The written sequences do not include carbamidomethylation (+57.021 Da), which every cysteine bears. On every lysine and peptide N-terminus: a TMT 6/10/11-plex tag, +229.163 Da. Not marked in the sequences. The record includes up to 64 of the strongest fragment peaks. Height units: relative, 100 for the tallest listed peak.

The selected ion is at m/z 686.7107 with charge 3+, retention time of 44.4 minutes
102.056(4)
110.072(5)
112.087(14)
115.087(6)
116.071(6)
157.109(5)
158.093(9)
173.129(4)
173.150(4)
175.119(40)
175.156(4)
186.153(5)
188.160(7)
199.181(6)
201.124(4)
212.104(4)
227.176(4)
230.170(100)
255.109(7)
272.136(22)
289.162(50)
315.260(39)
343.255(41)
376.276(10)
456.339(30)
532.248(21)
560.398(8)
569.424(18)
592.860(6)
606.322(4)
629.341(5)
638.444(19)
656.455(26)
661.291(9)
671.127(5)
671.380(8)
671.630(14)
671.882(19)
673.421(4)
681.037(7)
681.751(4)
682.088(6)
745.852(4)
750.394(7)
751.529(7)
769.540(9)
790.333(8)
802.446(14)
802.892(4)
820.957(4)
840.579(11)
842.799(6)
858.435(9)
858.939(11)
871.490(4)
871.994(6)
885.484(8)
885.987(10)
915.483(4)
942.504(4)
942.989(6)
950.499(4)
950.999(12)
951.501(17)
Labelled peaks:
175.119	y1
289.162	y2
532.248	y5
661.291	y6
790.333	y7
858.435	y16^2
343.255	b1
456.339	b2
569.424	b3
656.455	b4
769.540	b5
840.579	b6
820.957	b14^2
885.484	b15^2
942.504	b16^2
157.109	y1-H2O
158.093	y1-NH3
272.136	y2-NH3
638.444	b4-H2O
751.529	b5-H2O
315.260	a1
681.037	precursor-NH3^3
173.129	IS-CO internal
199.181	LI-CO internal
201.124	IS internal
227.176	LI internal
102.056	imm(E)
112.087	imm(R-NH3)
230.170	cleaved tag
858.939	y16^2 iso1
885.987	b15^2 iso1
Top candidate: ILISLATGNREEGGENR
ID confidence: 99%
Molecular formula: C83[13C]4H149N26[15N]O30; Theoretical neutral mass: 2057.1068 Da; Precursor error: +1.7 ppm; Bond coverage: 12 of 16; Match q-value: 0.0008

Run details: The biological source of the sample is Mus musculus. Sample conditions: strain: C57BL/6 background; material: tibialis anterior muscle; health: mixed: healthy and Duchenne muscular dystrophy models; time: 16 weeks of age; multiplexed genotypes: wild type, mdx, mdx52 (3 mice each); fraction: IEF fraction 70. Peptides were generated by digestion with trypsin. Instrument: Q Exactive, HCD.